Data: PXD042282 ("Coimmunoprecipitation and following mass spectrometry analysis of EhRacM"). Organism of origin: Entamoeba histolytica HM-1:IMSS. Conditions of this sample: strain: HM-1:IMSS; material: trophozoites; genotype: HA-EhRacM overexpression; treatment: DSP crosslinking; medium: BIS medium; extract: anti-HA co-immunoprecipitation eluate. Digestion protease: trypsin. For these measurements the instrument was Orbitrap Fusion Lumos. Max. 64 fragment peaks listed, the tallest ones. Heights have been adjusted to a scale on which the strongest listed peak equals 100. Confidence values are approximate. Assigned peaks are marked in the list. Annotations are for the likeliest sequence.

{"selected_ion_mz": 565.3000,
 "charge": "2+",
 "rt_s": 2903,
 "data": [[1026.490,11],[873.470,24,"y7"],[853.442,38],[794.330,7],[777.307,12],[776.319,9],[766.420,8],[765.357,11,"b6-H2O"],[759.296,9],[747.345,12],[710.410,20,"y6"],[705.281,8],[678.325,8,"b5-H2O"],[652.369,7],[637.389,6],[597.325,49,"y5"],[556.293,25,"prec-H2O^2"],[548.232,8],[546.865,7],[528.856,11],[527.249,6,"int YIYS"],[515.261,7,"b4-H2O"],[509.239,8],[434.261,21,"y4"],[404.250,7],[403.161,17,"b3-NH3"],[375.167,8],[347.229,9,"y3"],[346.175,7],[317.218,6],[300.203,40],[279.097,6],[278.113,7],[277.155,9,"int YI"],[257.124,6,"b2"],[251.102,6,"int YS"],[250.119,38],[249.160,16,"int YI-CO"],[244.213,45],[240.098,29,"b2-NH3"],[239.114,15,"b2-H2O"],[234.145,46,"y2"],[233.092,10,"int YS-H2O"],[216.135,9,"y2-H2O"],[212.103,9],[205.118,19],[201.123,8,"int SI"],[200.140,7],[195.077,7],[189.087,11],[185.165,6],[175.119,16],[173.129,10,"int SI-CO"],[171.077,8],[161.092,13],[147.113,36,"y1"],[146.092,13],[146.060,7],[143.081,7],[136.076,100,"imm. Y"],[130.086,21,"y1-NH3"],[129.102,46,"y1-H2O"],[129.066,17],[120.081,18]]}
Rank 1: QQYIYSISK (confidence 0.99)
Modified residues: none | Error: +3.5 ppm | Share of listed intensity explained: 54% | Bond coverage: 7 of 8 | Measured neutral mass: 1128.585 Da | Order taken from the database: none